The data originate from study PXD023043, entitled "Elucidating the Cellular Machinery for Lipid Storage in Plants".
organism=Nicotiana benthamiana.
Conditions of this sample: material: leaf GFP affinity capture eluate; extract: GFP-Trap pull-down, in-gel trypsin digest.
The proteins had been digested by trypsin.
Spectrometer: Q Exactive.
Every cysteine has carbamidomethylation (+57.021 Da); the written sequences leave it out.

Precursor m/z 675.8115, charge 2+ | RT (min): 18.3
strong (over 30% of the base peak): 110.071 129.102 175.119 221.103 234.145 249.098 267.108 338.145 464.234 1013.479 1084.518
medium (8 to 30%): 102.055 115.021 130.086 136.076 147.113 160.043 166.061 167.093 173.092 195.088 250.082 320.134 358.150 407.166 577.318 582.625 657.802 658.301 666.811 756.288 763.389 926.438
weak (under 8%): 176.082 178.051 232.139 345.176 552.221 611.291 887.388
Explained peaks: 102.055 = a1; 110.071 = Imm-H; 129.102 = y1-H2O; 130.086 = y1-NH3; 136.076 = Imm-Y; 147.113 = y1; 234.145 = y2; 249.098 = b2-H2O; 267.108 = b2; 320.134 = b3-H2O; 338.145 = b3; 345.176 = y3-H2O; 407.166 = b4-H2O; 464.234 = y4; 577.318 = y5; 611.291 = y11++; 666.811 = parent-H2O++; 756.288 = b7-H2O; 763.389 = y7; 887.388 = b8; 926.438 = y8; 1013.479 = y9; 1084.518 = y10
Best hit: EHASYGEITESK
ID confidence: confident
Modifications: none; Calculated monoisotopic mass: 1349.6099 Da; Error: -1.1 ppm; Intensity explained: 74%; Cleavages seen: 9 of 11; Order not shown by the fragments: G6-E7, T9-E10